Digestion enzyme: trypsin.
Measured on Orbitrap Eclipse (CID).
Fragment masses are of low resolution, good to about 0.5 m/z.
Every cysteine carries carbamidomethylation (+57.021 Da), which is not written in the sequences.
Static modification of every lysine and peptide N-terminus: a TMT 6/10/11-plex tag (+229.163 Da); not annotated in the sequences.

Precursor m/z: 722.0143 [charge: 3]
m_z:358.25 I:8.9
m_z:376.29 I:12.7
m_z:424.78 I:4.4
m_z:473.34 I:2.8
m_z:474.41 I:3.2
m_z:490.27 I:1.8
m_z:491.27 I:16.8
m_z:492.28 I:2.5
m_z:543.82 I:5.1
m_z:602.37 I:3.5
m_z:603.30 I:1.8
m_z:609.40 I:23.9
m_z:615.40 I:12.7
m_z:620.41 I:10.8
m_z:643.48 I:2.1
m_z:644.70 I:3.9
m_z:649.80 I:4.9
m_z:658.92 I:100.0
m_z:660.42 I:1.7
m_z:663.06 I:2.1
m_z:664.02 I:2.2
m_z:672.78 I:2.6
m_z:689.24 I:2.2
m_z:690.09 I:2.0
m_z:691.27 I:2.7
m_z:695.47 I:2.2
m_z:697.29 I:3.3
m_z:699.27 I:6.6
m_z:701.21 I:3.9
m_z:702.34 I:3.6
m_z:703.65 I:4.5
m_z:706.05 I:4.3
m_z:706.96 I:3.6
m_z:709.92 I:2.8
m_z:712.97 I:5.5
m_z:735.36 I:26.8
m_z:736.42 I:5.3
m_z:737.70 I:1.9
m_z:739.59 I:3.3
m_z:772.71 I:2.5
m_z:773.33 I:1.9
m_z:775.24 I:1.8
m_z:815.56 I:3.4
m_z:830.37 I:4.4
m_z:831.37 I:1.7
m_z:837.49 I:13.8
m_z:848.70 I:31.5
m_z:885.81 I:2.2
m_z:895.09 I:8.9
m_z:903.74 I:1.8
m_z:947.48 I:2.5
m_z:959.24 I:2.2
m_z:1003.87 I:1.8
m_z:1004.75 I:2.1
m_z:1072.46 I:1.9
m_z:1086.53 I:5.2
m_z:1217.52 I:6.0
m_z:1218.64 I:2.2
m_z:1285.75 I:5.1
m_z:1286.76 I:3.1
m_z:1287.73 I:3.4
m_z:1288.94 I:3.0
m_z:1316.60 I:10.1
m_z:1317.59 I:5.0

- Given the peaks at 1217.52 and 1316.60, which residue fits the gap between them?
  Gap of 99.08 observed, consistent with residue mass 99.07 for valine (V).

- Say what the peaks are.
  b1: 358.25
y1: 376.29
y5 2+: 424.78
y2-H2O: 473.34
y2: 491.27
y2 iso1: 492.28
b8 2+: 543.82
y3-H2O: 602.37
y3-H2O iso1: 603.30
b9 2+: 609.40
b3: 615.40
y3: 620.41
b10-H2O 2+: 649.80
b10 2+: 658.92
y4: 735.36
y4 iso1: 736.42
y5-H2O: 830.37
y5-H2O iso1: 831.37
b13 2+: 837.49
y5: 848.70
b14 2+ or y14-H2O 2+: 895.09
y6: 947.48
b8: 1086.53
b9: 1217.52
b9 iso1: 1218.64
b10: 1316.60
b10 iso1: 1317.59

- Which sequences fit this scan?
  QPCPSDGDMVIDEDK (high, 99%)

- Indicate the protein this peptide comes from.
  PC4 and SFRS1-interacting protein (Psip1, Q99JF8), residues 201 to 215.

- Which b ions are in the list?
  b1, b3, b8, b9, b10 and b13.